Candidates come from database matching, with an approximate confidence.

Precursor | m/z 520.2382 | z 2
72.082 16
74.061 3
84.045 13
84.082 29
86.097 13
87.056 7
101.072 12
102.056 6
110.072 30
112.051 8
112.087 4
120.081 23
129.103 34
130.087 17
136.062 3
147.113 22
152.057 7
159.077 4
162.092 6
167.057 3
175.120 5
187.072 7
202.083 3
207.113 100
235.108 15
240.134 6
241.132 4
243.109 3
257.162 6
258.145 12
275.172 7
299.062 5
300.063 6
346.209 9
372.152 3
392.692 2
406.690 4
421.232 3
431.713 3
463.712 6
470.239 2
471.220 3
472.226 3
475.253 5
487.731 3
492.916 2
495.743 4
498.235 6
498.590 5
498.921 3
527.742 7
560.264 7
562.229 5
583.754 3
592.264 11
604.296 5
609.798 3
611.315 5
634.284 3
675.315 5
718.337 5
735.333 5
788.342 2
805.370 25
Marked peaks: 84.045 [immonium E-H2O], 84.082 [immonium K-NH3], 87.056 [immonium N], 101.072 [immonium Q], 102.056 [immonium E], 120.081 [immonium F], 129.103 [y1-H2O], 130.087 [y1-NH3], 147.113 [y1], 202.083 [internal SN], 207.113 [a2], 235.108 [b2], 257.162 [y2-H2O], 258.145 [y2-NH3], 275.172 [y2], 346.209 [y3], 475.253 [y4], 604.296 [y5], 718.337 [y6], 788.342 [y7-NH3], 805.370 [y7]
Proposed peptides: {"SFSNEEAQK": "99%"}
PTMs: none; Mass error: +0.0 ppm; Backbone bonds with an ion: 7 of 8; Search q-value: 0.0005; From protein: Peptidyl-prolyl cis-trans isomerase FKBP4 (FKBP4, Q02790); Residues: 305-313; Precursor neutral mass: 1038.462 Da; Specificity: one end was not made by the enzyme; Residues the ladder does not order: S1-F2

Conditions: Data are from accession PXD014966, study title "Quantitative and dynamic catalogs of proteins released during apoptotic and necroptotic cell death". The sample is from Homo sapiens. Recorded for this sample: treatment: vehicle (DMSO); time: 7 h; method: label-free. The proteins had been digested by trypsin. The peptide ions were fragmented by HCD.